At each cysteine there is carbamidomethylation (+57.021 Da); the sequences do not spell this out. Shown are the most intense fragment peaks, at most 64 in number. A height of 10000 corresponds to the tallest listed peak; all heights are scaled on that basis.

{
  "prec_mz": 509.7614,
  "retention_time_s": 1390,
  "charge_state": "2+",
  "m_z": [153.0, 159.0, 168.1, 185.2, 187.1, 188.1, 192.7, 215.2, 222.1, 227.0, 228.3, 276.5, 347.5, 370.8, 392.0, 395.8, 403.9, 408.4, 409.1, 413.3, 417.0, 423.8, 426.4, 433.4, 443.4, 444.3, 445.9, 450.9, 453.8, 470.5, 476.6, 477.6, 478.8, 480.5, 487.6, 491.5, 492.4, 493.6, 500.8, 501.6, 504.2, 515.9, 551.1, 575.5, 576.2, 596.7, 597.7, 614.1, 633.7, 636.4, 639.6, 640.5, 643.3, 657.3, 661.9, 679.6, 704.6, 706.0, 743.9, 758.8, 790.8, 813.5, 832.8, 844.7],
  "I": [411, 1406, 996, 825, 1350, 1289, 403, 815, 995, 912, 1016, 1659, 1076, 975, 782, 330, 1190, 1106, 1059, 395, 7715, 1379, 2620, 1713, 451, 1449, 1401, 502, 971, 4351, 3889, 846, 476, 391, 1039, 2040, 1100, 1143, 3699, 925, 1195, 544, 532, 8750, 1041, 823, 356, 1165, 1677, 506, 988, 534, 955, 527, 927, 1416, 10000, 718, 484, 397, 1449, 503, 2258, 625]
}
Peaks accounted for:
y2 +TR 276.5
y3 +A 347.5
y4 +E 476.6
y5 +V 575.5
y6 +E 704.6
y7 +K 832.8
y7++ 417.0
b2 +GE 187.1
b4 +KE 444.3
b8 844.7
b4-H2O 426.4
parent-H2O++ 500.8
y4 M+1 477.6
Plausible peptides:
- GEKEVEATR 0.99
Molecular formula: C41H71N13O17 | Theoretical neutral mass: 1017.5091 Da | Matched intensity: 48% | Bonds covered: 7 of 8 | Precursor neutral mass: 1017.508 Da | Order taken from the database: G1-E2

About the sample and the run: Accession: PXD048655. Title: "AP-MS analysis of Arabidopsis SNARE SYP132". The biological source of the sample is Arabidopsis thaliana. Digestion enzyme: trypsin. The fragmentation method was CID, and the measurements were made on LTQ Orbitrap Elite. Fragment m/z values are accurate only to about 0.5.